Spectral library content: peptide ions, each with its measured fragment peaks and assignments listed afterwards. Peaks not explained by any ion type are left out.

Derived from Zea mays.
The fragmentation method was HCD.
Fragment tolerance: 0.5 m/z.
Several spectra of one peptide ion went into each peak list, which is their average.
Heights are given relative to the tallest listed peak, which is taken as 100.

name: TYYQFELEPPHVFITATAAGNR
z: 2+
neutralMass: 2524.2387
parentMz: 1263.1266
mz: [136.0, 237.2, 265.2, 346.3, 417.2, 488.4, 556.4, 589.4, 629.6, 660.4, 675.5, 686.4, 717.6, 726.6, 761.5, 762.5, 815.5, 832.5, 874.7, 1021.6, 1022.7, 1056.7, 1120.8, 1257.8, 1354.9, 1355.9, 1434.0, 1434.9, 1436.0, 1451.9, 1452.9, 1580.9, 1581.9, 1694.0, 1823.0]
intensity: [10, 13, 10, 5, 4, 6, 8, 7, 17, 8, 6, 5, 5, 48, 14, 8, 5, 5, 6, 23, 16, 4, 8, 4, 15, 10, 5, 10, 6, 100, 82, 15, 13, 5, 5]
ann: ["Imm-Y", "a2+", "b2+", "y3+", "y4+", "y5+", "b4+", "y6+", "y12++", "y7+", "a5+", "b5-NH3+", "y14-H2O++", "y14++", "y8+", "y8+ M+1", "b6-NH3+", "b6+", "y9+", "y10+", "y10+ M+1", "b8-H2O+", "y11+", "y12+", "y13+", "y13+ M+1", "y14-H2O+", "y14-NH3+", "y14-NH3+ M+1", "y14+", "y14+ M+1", "y15+", "y15+ M+1", "y16+", "y17+"]
Confidence: 99%

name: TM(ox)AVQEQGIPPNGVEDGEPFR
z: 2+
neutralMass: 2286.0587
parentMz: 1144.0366
mz: [175.2, 249.1, 320.1, 391.3, 419.2, 548.3, 605.4, 606.4, 658.3, 676.4, 720.3, 849.4, 861.4, 946.6, 974.5, 975.6, 1005.5, 1006.6, 1101.6, 1216.5, 1295.7, 1296.7, 1297.6, 1313.7, 1314.7, 1483.8, 1484.8]
intensity: [6, 6, 12, 4, 18, 4, 21, 8, 6, 6, 4, 4, 7, 5, 5, 3, 7, 3, 10, 7, 8, 11, 4, 100, 56, 7, 5]
ann: ["y1+", "b2+", "b3+", "a4+", "b4+ or y3+", "y4+", "y5+", "y5+ M+1", "b6-H2O+", "b6+", "y6+", "y7+", "b8+", "a9+", "b9+", "b9+ M+1", "y9+", "y9+ M+1", "y10-H2O+", "y11+", "y12-H2O+", "y12-NH3+", "y12-NH3+ M+1", "y12+", "y12+ M+1", "y14+", "y14+ M+1"]
Confidence: 99%

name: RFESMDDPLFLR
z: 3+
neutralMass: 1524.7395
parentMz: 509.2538
mz: [120.2, 129.2, 158.2, 175.1, 271.2, 287.2, 288.2, 304.2, 323.3, 405.2, 416.2, 418.3, 433.2, 434.3, 435.3, 436.3, 492.3, 502.3, 503.4, 520.3, 521.3, 531.4, 548.4, 549.4, 623.3, 633.4, 645.5, 646.5, 651.3, 652.3, 749.4, 760.5, 766.3, 767.4, 863.4, 864.4, 875.5, 881.4, 882.3]
intensity: [6, 3, 6, 31, 8, 3, 15, 6, 30, 9, 3, 8, 22, 4, 84, 11, 11, 17, 7, 50, 8, 4, 60, 12, 14, 4, 100, 26, 27, 5, 8, 8, 47, 10, 13, 9, 7, 82, 22]
ann: ["Imm-F", "a1+", "y1-NH3+", "y1+", "y2-NH3+", "b2-NH3+", "y2+", "b2+", "y5++", "a3+", "b3-NH3+", "y3-NH3+", "b3+", "b3+ M+1", "y3+", "y3+ M+1", "a4+", "b4-H2O+", "b4-H2O+ M+1", "b4+", "b4+ M+1", "y4-NH3+", "y4+", "y4+ M+1", "a5+", "b5-H2O+", "y5+", "y5+ M+1", "b5+", "b5+ M+1", "b6-NH3+", "y6+", "b6+", "b6+ M+1", "b7-H2O+", "b7-H2O+ M+1", "y7+", "b7+", "b7+ M+1"]
Confidence: 99%

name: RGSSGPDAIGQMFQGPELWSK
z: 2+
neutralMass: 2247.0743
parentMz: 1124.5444
mz: [129.2, 147.2, 159.1, 234.2, 284.3, 388.3, 420.4, 533.5, 657.4, 658.4, 728.4, 759.6, 813.6, 816.5, 817.6, 841.5, 842.6, 858.7, 1026.6, 1027.7, 1091.6, 1115.8, 1129.6, 1157.7, 1158.8, 1276.8, 1304.8, 1305.6, 1407.8, 1432.8, 1433.8, 1489.8, 1490.8, 1592.0, 1592.9, 1716.0, 1717.0]
intensity: [45, 21, 24, 40, 22, 19, 54, 29, 100, 31, 34, 31, 23, 37, 23, 75, 18, 29, 31, 22, 22, 80, 27, 39, 25, 23, 39, 17, 18, 63, 45, 24, 20, 20, 17, 21, 21]
ann: ["a1+", "y1+", "Imm-W", "y2+", "b3-NH3+", "b4+", "y3+", "y4+", "b7+", "b7+ M+1", "b8+", "y6+", "a9+", "y7+", "y7+ M+1", "b9+", "b9+ M+1", "b17++", "b11+", "b11+ M+1", "y9+", "prec-H2O++", "a12+", "b12+", "b12+ M+1", "a13+", "b13+", "b13+ M+1", "y12+", "b14+", "b14+ M+1", "b15+", "b15+ M+1", "y14+", "y14+ M+1", "b17+", "b17+ M+1"]
Confidence: 99%

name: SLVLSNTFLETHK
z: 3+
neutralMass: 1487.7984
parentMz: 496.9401
mz: [120.2, 147.1, 173.1, 183.1, 201.1, 266.1, 284.2, 300.2, 385.3, 397.3, 514.3, 539.1, 627.4, 774.5, 875.6, 1076.6]
intensity: [19, 18, 100, 11, 34, 7, 12, 12, 16, 9, 13, 7, 26, 19, 11, 25]
ann: ["Imm-F", "y1+", "a2+", "b2-H2O+", "b2+", "y2-H2O+", "y2+", "b3+", "y3+", "y10+++", "y4+", "y9++", "y5+", "y6+", "y7+", "y9+"]
Confidence: 99%

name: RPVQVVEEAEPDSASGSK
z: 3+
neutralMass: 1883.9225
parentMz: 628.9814
mz: [241.3, 291.3, 340.3, 353.3, 374.9, 378.3, 405.0, 449.3, 469.5, 481.4, 482.4, 505.0, 536.4, 537.3, 552.5, 580.5, 581.4, 651.5, 652.5, 679.5, 680.5, 730.5, 748.5, 749.5, 780.6, 808.6, 809.6, 859.5, 877.5, 878.5, 909.6, 937.6, 938.6, 948.5, 1008.6, 1009.6, 1077.6, 1137.7, 1138.6, 1206.6]
intensity: [11, 8, 6, 7, 24, 16, 6, 6, 10, 19, 6, 7, 26, 7, 14, 41, 10, 28, 8, 34, 10, 6, 100, 29, 9, 33, 11, 9, 14, 5, 15, 39, 14, 11, 20, 9, 4, 17, 9, 5]
ann: ["b4++", "y3+", "b6++", "b3+", "y8++", "y4+", "b7++", "y5+", "b8++", "b4+", "b4+ M+1", "b9++", "y6+", "y6+ M+1", "a5+", "b5+", "b5+ M+1", "y7+", "y7+ M+1", "b6+", "b6+ M+1", "y8-H2O+", "y8+", "y8+ M+1", "a7+", "b7+", "b7+ M+1", "y9-H2O+", "y9+", "y9+ M+1", "a8+", "b8+", "b8+ M+1", "y10+", "b9+", "b9+ M+1", "y11+", "b10+", "b10+ M+1", "y12+"]
Confidence: 99%